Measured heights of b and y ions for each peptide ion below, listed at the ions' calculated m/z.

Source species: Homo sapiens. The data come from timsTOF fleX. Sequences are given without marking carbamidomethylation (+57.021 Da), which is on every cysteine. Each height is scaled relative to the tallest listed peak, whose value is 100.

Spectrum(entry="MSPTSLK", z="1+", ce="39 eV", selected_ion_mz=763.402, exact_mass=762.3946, mz=[260.20,347.23,504.21,545.33,617.30,632.36], I=[82.1,100.0,94.6,94.6,100.0,44.7], ion=["y(2)","y(3)","b(5)","y(5)","b(6)","y(6)"])

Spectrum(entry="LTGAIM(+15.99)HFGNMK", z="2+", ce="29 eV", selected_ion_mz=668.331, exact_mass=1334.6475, mz=[343.20,456.28,596.29,740.38,880.38,887.44,993.46,1121.52], I=[100.0,65.2,89.1,29.3,37.0,59.8,83.7,53.3], ion=["b(4)","b(5)","y(5)","b(7)","y(7)","b(8)","y(8)","y(10)"])

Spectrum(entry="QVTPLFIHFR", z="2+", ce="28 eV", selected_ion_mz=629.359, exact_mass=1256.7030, mz=[228.13,322.19,329.18,426.23,459.25,572.33,719.40,799.47,832.48,929.54,936.53,1030.58,1129.65], I=[62.0,28.5,31.5,12.0,100.0,89.5,72.0,32.0,22.5,94.5,21.0,49.0,4.5], ion=["b(2)","y(2)","b(3)","b(4)","y(3)","y(4)","y(5)","b(7)","y(6)","y(7)","b(8)","y(8)","y(9)"])

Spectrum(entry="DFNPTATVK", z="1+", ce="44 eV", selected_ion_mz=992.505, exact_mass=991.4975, mz=[347.23,616.37,730.41,747.33,846.40], I=[37.1,37.1,88.7,38.7,100.0], ion=["y(3)","y(6)","y(7)","b(7)","b(8)"])

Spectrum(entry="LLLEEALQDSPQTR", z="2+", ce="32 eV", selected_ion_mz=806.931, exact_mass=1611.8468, mz=[340.26,501.28,588.31,598.34,669.38,703.34,782.47,831.40,910.52,944.48,1015.52,1025.55,1112.58,1144.56], I=[44.7,100.0,34.6,44.0,25.1,52.8,34.6,35.2,41.5,50.9,6.3,35.2,15.1,71.0], ion=["b(3)","y(4)","y(5)","b(5)","b(6)","y(6)","b(7)","y(7)","b(8)","y(8)","y(9)","b(9)","b(10)","y(10)"])

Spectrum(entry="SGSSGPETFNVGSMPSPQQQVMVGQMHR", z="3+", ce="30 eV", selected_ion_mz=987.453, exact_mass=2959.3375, mz=[602.24,628.30,719.86,763.37,811.90,877.42,949.45,1085.53,1207.52], I=[66.7,75.0,100.0,95.8,59.7,81.9,90.3,65.3,52.8], ion=["b(7)","y(5)","y(12)++","y(13)++","y(14)++","y(15)++","y(17)++","y(9)","b(13)"])

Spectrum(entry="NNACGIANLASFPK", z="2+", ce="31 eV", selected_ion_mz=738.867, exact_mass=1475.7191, mz=[229.09,244.17,300.13,391.23,460.16,478.27,549.30,630.27,662.39,701.30,776.43,815.35,847.47,960.55,999.47,1017.57,1177.60,1248.64], I=[40.1,39.1,39.6,23.4,79.2,21.3,30.0,52.8,27.9,100.0,15.2,30.0,80.2,20.3,9.6,47.7,35.0,19.8], ion=["b(2)","y(2)","b(3)","y(3)","b(4)","y(4)","y(5)","b(6)","y(6)","b(7)","y(7)","b(8)","y(8)","y(9)","b(10)","y(10)","y(11)","y(12)"])